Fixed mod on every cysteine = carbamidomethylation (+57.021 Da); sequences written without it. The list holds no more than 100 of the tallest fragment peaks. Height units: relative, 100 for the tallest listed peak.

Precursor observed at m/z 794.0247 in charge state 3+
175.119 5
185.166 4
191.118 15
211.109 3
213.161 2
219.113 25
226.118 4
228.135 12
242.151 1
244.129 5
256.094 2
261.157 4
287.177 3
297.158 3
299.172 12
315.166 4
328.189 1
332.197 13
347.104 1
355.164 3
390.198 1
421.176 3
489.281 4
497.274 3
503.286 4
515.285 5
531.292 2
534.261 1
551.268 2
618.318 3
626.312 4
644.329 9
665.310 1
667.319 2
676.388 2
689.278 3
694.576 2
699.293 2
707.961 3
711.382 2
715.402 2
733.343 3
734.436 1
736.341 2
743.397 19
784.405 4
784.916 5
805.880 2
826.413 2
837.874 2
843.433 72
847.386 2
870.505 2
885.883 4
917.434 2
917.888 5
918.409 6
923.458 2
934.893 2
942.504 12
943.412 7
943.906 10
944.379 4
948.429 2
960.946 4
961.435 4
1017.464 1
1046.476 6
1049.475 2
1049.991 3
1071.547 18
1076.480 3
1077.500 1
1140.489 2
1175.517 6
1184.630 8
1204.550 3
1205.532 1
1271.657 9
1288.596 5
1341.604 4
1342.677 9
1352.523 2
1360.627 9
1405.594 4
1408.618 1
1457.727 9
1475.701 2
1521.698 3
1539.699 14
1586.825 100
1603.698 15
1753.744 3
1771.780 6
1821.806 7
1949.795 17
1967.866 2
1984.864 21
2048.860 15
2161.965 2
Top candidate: AFIVDCAPTHQQEM(+15.99)ANAM(+15.99)ASR
Conf.: almost certain
Alternatives: none
Theoretical neutral mass: 2379.0406 Da
Mass error: +4.9 ppm
Share of listed intensity explained: 25%
Cleavages seen: 12 of 20
From protein: General alpha-glucoside permease (SMACR_01886, A0A8S8ZVH3)
Taxon: Sordaria macrospora
Stretches of unproven order: A1-F2, P8-T9, H10-Q11, Q12-M14, A17-S20
Labelled peaks: 175.119 y1, 191.118 a2, 219.113 b2, 332.197 b3, 551.268 y5, 665.310 y6, 736.341 y7, 837.874 y15 2+, 885.883 y16-CH4SO 2+, 917.888 y16 2+, 948.429 y9-CH4SO, 1076.480 y10-CH4SO, 1140.489 y10, 1341.604 y12-CH4SO, 1405.594 y12, 1539.699 y14-CH4SO, 1603.698 y14, 1949.795 y17, 1984.864 y18-CH4SO, 2048.860 y18, 2161.965 y19

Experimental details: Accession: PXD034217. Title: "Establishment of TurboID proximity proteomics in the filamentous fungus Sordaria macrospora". The sample under study is from Sordaria macrospora. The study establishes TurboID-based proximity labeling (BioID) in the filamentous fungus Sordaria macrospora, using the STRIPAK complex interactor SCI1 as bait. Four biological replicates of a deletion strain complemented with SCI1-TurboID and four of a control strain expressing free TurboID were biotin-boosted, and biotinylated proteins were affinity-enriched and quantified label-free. Mycelium ground in liquid nitrogen, lysed, SDS-denatured; biotinylated proteins enriched on Strep-Tactin Sepharose, short SDS-PAGE, in-gel trypsin digest, C18 StageTips; nanoLC C18 50 cm, Q Exactive HF, HCD, label-free quantification (MaxQuant). Experimental condition: material: mycelium; medium: Sordaria Westergaard's medium with 50 nM biotin and 40 mg/L arginine; time: 4 days growth; treatment: biotin boost 10 µM, 30 min; extract: biotin affinity purification (Strep-Tactin). Cleavage enzyme: trypsin. Instrument = Q Exactive HF. The peak lists were processed by MaxQuant, which moves fragments of known charge to their 1+ m/z.